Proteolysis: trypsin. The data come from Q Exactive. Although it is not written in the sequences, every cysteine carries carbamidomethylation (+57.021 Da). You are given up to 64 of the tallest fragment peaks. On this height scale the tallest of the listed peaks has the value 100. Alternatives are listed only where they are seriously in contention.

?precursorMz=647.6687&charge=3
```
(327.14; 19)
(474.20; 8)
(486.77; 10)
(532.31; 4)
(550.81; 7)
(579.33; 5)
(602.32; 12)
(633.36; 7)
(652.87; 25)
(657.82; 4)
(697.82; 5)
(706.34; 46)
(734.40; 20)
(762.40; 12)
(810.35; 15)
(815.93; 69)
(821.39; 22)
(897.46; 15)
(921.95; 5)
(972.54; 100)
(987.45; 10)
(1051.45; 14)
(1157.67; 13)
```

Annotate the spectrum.
532.31,y5
633.36,y6 +T
762.40,y7 +E
972.54,y9 +PI
486.77,y9++
550.81,y10++ +K
1157.67,y11 +G
579.33,y11++
652.87,y12++ +F
734.40,y13++ +Y
815.93,y14++ +Y
897.46,y15++ +Y
474.20,b3 +FYY

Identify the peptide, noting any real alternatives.
FYYYFGKPIETAGKEK (confidence 99%)

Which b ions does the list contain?
b3.

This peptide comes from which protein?
Phytyl ester synthase 2, chloroplastic (PES2, Q9LW26), residues 627 to 642; the same sequence is also encoded elsewhere (other genes: 4).

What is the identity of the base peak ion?
The m/z 972.54 peak is y9, meaning the last 9 residues (PIETAGKEK), charge 1+.